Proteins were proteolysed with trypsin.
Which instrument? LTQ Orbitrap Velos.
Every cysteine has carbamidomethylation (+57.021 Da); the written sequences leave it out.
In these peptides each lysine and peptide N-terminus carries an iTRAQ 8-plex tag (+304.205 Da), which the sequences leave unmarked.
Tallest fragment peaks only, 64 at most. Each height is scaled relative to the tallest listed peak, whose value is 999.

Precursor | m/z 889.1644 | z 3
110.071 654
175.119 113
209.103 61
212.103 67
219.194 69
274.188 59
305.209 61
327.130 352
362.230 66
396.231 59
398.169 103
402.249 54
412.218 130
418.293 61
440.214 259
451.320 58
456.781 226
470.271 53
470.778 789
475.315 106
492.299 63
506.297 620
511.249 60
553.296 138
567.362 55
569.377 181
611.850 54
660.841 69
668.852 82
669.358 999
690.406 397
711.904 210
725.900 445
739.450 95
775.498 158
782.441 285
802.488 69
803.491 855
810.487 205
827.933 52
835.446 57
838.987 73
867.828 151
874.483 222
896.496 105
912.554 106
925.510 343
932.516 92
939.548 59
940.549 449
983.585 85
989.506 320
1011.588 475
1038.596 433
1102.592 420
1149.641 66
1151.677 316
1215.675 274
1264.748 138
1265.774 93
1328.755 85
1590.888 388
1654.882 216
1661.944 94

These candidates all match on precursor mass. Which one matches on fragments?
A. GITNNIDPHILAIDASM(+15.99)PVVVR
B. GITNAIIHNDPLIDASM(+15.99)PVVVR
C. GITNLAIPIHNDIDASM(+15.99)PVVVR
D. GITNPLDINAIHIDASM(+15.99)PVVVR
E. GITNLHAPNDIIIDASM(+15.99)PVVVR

Answer: E
Matched b and y ions stand at 12 for A, 14 for B, 13 for C, 12 for D and 23 for E.

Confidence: confident, 99%
Ions assigned: 175.119 (y1 +R) | 274.188 (y2 +V) | 569.377 (y5 +PVV) | 874.483 (y8 +ASM(+15.99)) | 989.506 (y9 +D) | 1102.592 (y10 +I) | 1215.675 (y11 +I) | 1328.755 (y12 +I) | 1654.882 (y15 +PND) | 362.230 (b1 +G) | 475.315 (b2 +I) | 690.406 (b4 +TN) | 803.491 (b5 +L) | 940.549 (b6 +H) | 470.778 (b6++) | 1011.588 (b7 +A) | 506.297 (b7++) | 611.850 (b9++ +PN) | 669.358 (b10++ +D) | 725.900 (b11++ +I) | 782.441 (b12++ +I) | 838.987 (b13++ +I) | 896.496 (b14++ +D) | 810.487 (y8-CH4SO) | 925.510 (y9-CH4SO) | 1038.596 (y10-CH4SO) | 1151.677 (y11-CH4SO) | 1590.888 (y15-CH4SO) | 660.841 (b10-NH3++) | 775.498 (a5) | 912.554 (a6) | 983.585 (a7) | 867.828 (precursor-CH4SO+++) | 209.103 (HA internal) | 212.103 (PN internal) | 327.130 (PND internal) | 398.169 (APND internal) | 440.214 (PNDI internal) | 553.296 (PNDII internal) | 110.071 (imm. H)